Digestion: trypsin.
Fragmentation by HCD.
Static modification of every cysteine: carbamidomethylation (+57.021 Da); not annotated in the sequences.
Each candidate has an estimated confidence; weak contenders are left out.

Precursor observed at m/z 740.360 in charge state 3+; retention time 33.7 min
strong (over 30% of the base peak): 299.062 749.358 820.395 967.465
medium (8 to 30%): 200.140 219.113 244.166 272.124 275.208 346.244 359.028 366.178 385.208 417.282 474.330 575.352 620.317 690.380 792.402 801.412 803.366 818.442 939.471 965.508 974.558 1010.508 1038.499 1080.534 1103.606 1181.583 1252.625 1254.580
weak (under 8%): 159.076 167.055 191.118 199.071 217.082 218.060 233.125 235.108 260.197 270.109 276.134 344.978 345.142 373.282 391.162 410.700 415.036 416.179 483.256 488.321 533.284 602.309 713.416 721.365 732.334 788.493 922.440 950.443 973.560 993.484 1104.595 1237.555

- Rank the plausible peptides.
  (+43.01)-RLYGSEAFATDFQDSAAAKK (confidence 0.99)

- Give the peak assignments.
  159.08: internal-SA; 191.12: internal-AF-CO; 199.07: internal-SE-H2O; 200.14: internal-AK; 217.08: internal-SE; 219.11: internal-AF; 275.21: y2; 276.13: internal-FQ; 345.14: internal-GSEA; 346.24: y3; 366.18: b6-H2O++; 391.16: internal-DFQ; 410.70: b7++; 417.28: y4; 483.26: y9++; 488.32: y5; 533.28: b4; 575.35: y6; 602.31: b5-H2O; 620.32: b5; 690.38: y7; 721.37: a6; 732.33: b6-NH3; 749.36: b6; 792.40: a7; 801.41: y8-NH3; 803.37: b7-NH3; 818.44: y8; 820.40: b7; 939.47: a8; 950.44: b8-NH3; 965.51: y9; 967.47: b8; 1010.51: a9; 1038.50: b9; 1080.53: y10; 1181.58: y11; 1237.56: b11-NH3; 1252.63: y12; 1254.58: b11